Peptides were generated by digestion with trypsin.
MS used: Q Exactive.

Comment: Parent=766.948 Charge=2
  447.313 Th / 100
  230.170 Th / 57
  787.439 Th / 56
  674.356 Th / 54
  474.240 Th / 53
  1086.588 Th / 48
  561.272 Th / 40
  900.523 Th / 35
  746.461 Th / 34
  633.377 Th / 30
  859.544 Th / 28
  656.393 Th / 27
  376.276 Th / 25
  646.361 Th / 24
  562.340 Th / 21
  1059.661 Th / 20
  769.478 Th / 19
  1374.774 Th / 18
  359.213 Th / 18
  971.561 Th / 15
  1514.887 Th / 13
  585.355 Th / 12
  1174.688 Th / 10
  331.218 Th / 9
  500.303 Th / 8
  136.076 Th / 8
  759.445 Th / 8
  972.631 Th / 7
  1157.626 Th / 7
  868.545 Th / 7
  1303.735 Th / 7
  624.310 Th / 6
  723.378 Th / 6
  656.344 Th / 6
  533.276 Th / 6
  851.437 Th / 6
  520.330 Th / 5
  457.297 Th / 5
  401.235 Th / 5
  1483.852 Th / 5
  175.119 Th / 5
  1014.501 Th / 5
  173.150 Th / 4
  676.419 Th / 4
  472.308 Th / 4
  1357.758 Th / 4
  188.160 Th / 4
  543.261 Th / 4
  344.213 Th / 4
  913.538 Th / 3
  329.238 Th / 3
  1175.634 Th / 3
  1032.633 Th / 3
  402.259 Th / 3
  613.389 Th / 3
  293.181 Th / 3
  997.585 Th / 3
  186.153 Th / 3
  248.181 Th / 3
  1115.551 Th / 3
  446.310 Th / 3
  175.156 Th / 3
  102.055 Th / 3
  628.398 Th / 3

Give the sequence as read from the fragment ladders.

At charge 2+, a precursor m/z of 766.948 gives a neutral mass of 1531.881 Da.

y series, read from the C-terminus, beginning at water plus a proton (19.018):
y1 376.276: +357.258 = K(+229.16)
y2 447.313: +71.037 = A
y3 562.340: +115.027 = D
y4 633.377: +71.037 = A
y5 746.461: +113.084 = L/I
y6 859.544: +113.083 = L/I
y7 972.631: +113.087 = L/I
y8 1059.661: +87.030 = S
y9 1174.688: +115.027 = D
What is left from the last y ion to MH+: 358.20 = E with the terminal +229.16

b ions read from the N-terminal end; the starting point is a proton (1.007):
b1 359.213: +358.206 = E with the terminal +229.16
b2 474.240: +115.027 = D
b3 561.272: +87.032 = S
b4 674.356: +113.084 = L/I
b5 787.439: +113.083 = L/I
b6 900.523: +113.084 = L/I
b7 971.561: +71.038 = A
b8 1086.588: +115.027 = D
b9 1157.626: +71.038 = A
From the final b ion to the full peptide (MH+, water subtracted): 357.25 = K(+229.16)

The peptide comes out as (+229.16)-EDSIILADAK(+229.16), calculated mass 1531.886 Da. Caveat: nothing in these steps tells L from I.

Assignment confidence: 0.99
Fragment ions: 376.276 [y(1)] | 447.313 [y(2)] | 562.340 [y(3)] | 633.377 [y(4)] | 746.461 [y(5)] | 859.544 [y(6)] | 972.631 [y(7)] | 1059.661 [y(8)] | 1174.688 [y(9)] | 359.213 [b(1)] | 474.240 [b(2)] | 561.272 [b(3)] | 674.356 [b(4)] | 787.439 [b(5)] | 900.523 [b(6)] | 971.561 [b(7)] | 1086.588 [b(8)] | 1157.626 [b(9)] | 543.261 [b(3)-H2O] | 656.344 [b(4)-H2O] | 331.218 [a(1)] | 533.276 [a(3)] | 646.361 [a(4)] | 759.445 [a(5)] | 102.055 [imm. E] | 230.170 [cleaved tag]